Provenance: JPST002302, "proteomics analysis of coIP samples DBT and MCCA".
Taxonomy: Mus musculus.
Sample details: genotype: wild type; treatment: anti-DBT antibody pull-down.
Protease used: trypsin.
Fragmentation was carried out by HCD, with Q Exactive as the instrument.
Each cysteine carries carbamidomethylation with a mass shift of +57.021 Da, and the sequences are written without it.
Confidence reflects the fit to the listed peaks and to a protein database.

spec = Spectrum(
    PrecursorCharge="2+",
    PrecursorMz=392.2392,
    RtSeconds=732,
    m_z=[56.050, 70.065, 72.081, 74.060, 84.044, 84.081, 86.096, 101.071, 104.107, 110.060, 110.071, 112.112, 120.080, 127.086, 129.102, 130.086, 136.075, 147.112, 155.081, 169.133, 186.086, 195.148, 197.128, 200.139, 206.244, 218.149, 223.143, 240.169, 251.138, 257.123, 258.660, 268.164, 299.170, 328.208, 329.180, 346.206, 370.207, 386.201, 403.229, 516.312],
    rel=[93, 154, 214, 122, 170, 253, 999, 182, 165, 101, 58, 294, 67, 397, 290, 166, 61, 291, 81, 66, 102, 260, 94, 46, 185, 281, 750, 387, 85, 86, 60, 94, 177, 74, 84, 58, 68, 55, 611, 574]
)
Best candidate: [+26.0157]-QILGQAK
Confidence in the match: 0.90
Mods: an acetaldehyde adduct on the N-terminus | Intensity explained: 67% | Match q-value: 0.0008 | Organism: Mus musculus | Precursor neutral mass: 782.464 Da
Fragment ions: immonium Q-NH3 84.04; immonium K-NH3 84.08; immonium L/I 86.10; immonium Q 101.07; a1+ 127.09; y1-H2O+ 129.10; y1-NH3+ 130.09; y1+ 147.11; b1+ 155.08; int. GQ 186.09; y2-H2O+ 200.14; y2+ 218.15; a2+ 240.17; b2-NH3+ 251.14; int. GQA 257.12; y5++ 258.66; b2+ 268.16; int. LGQ 299.17; y3-NH3+ 329.18; y3+ 346.21; int. LGQA 370.21; y4-NH3+ 386.20; y4+ 403.23; y5+ 516.31